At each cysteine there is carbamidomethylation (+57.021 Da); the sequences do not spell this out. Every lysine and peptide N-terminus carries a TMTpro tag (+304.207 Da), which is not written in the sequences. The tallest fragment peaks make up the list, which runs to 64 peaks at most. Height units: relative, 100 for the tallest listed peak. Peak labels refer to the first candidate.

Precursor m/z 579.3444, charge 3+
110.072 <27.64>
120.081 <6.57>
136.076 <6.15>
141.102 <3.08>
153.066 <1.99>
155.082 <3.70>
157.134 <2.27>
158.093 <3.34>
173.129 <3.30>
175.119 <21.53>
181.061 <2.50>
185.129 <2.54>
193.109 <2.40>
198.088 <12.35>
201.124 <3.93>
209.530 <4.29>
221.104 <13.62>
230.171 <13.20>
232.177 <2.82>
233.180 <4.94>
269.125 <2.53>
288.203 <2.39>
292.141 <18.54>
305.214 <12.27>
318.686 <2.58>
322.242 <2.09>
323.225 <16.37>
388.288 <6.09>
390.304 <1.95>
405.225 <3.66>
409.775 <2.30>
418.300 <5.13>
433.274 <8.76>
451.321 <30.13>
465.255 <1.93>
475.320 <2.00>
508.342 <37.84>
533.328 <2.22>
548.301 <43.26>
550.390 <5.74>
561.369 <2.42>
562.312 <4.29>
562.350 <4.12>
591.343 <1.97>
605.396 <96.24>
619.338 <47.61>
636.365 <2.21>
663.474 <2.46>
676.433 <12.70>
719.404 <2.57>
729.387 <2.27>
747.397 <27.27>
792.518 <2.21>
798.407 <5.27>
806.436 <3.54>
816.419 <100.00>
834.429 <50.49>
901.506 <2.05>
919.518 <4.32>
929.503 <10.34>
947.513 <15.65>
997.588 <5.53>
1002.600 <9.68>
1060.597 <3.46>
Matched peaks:
155.082 int. PG
157.134 int. LA-CO
173.129 int. SL-CO
185.129 int. LA
201.124 int. SL
305.214 intact tag
433.274 b1+
451.321 y1+
508.342 y2+
548.301 b2+
591.343 a3+
605.396 y3+
619.338 b3+
676.433 y4+
719.404 a4+
729.387 b4-H2O+
747.397 b4+
806.436 a5+
816.419 b5-H2O+
834.429 b5+
919.518 a6+
929.503 b6-H2O+
947.513 b6+
1060.597 b7+
Top candidate: QDAQSLLAPGK
Confidence: 99%
Modified residues: only the fixed ones
Elemental formula: C64[13C]14H132N16[15N]4O23
Theoretical neutral mass: 1735.0125 Da
Error: -0.7 ppm
Matched intensity: 68%
From protein: Alpha-aminoadipic semialdehyde synthase, mitochondrial (AASS, Q9UDR5)
Residues: 323-333
Taxon: Homo sapiens
Measured neutral mass: 1735.011 Da
Order not shown by the fragments: none

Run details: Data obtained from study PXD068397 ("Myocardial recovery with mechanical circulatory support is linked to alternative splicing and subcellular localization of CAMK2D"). The sample was obtained from Homo sapiens. Digestion enzyme: trypsin. Spectrometer: Q Exactive HF-X. Multiply charged fragments may be listed at their singly charged m/z, since the data were charge-deconvoluted.